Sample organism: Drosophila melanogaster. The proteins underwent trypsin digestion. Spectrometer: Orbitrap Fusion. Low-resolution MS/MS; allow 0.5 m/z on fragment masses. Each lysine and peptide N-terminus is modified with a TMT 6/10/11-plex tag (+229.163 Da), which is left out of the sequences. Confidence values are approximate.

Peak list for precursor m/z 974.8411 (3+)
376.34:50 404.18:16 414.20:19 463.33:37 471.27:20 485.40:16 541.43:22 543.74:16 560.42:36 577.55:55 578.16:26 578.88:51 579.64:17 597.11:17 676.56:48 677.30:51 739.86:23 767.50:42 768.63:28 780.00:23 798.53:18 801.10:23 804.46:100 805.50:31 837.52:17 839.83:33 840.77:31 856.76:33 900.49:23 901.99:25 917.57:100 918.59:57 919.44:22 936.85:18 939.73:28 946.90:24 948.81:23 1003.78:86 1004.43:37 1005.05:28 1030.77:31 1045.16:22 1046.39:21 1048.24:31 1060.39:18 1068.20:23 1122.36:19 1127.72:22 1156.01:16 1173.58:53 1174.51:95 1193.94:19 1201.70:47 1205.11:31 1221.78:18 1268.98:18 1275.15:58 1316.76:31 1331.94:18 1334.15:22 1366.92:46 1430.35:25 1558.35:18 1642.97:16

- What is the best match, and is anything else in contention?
  GYM[+15.9949]GIATDFDLQGDYILQVNSK
Certainty: 99%

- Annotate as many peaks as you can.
  917.57 y6
1003.78 b16²⁺
918.59 y6+i
577.55 y3
1173.58 b19²⁺
376.34 y1
676.56 y4
1201.70 b9
767.50 b5
463.33 y2
560.42 y3-NH3
856.76 b14-H2O²⁺
1030.77 y7
1316.76 b10
946.90 b15²⁺
1193.94 y8
1221.78 b20-H2O²⁺
1060.39 b17²⁺